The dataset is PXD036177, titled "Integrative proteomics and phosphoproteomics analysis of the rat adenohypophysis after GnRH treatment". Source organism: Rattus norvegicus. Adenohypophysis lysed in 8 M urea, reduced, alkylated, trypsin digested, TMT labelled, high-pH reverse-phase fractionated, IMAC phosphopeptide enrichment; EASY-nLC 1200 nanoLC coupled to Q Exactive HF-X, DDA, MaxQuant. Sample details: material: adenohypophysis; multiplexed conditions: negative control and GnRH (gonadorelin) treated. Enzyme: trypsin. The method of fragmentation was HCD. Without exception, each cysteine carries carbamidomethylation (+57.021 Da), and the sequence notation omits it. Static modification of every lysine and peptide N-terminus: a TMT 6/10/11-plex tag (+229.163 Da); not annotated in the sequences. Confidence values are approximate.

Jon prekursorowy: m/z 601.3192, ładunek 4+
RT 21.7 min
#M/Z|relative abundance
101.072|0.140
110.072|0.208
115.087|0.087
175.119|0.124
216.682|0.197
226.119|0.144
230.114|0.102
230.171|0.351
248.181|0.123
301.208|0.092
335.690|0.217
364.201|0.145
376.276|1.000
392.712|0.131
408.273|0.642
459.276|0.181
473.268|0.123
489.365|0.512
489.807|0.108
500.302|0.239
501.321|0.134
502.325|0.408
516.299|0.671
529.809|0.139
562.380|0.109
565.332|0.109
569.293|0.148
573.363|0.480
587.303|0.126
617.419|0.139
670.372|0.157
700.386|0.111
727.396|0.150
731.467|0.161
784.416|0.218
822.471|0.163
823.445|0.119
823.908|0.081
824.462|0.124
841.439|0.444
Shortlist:
* ASAGPGGGGPQTQTQM(ox)NQLK	99%
Modified residues: oxidation on M16 | Theoretical neutral mass: 2401.2426 Da | Intensity explained: 49% | Bond coverage: 11 of 19 | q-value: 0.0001 | Species: Rattus norvegicus | Measured neutral mass: 2401.248 Da | Stretches of unproven order: S2-A3, P5-G6, P10-M16
What each peak is:
* 101.072 = Q immonium
* 226.119 = int(PQ)
* 230.114 = int(QT)
* 230.171 = cleaved tag
* 301.208 = b1+
* 376.276 = y1+
* 459.276 = b3+
* 489.365 = y2+
* 516.299 = b4+
* 617.419 = y3+
* 670.372 = b6+
* 727.396 = b7+
* 731.467 = y4+
* 784.416 = b8+
* 841.439 = b9+